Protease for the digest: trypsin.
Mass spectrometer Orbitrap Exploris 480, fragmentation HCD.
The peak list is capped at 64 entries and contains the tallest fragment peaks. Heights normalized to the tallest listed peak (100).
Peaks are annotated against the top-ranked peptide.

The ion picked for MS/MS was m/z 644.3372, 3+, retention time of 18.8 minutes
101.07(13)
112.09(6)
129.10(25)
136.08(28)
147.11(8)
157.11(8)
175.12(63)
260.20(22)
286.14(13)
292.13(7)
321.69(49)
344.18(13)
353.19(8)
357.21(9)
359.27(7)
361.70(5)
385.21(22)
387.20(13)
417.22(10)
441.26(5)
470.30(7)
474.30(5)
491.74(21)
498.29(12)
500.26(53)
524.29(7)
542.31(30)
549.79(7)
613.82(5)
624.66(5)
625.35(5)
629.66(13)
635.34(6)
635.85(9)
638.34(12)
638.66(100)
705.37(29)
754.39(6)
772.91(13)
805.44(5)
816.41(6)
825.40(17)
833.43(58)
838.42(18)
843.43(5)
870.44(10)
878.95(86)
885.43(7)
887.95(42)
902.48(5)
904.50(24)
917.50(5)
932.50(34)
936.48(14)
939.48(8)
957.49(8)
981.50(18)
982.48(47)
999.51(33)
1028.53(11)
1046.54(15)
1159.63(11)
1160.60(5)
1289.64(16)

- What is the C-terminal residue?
  Arginine, symbol R.

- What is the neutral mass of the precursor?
  Taking the proton mass 1.00728 off the m/z and then multiplying by 3 gives 1929.990 Da.

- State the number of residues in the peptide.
  Its length is 17 residues.

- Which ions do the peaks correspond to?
  m/z 175.12: y1+
m/z 387.20: y3+
m/z 321.69: y5++
m/z 999.51: y8+
m/z 500.26: y8++
m/z 549.79: y9++
m/z 613.82: y10++
m/z 838.42: y15++
m/z 887.95: y16++
m/z 441.26: b5+
m/z 542.31: b6+
m/z 705.37: b7+
m/z 353.19: b7++
m/z 833.43: b8+
m/z 417.22: b8++
m/z 932.50: b9+
m/z 1289.64: b12+
m/z 772.91: b14++
m/z 878.95: b16++
m/z 157.11: y1-H2O+
m/z 625.35: y5-NH3+
m/z 754.39: y6-NH3+
m/z 885.43: y7-NH3+
m/z 981.50: y8-H2O+
m/z 982.48: y8-NH3+
m/z 491.74: y8-NH3++
m/z 524.29: b6-H2O+
m/z 344.18: b7-H2O++
m/z 816.41: b8-NH3+
m/z 870.44: b16-NH3++
m/z 805.44: a8+
m/z 904.50: a9+
m/z 638.34: precursor-H2O+++
m/z 638.66: precursor-NH3+++
m/z 292.13: int. YQ
m/z 101.07: immonium Q
m/z 112.09: immonium R-NH3
m/z 136.08: immonium Y

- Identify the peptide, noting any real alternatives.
  RVGGATYQVPMEVRPDR
Match confidence: 99%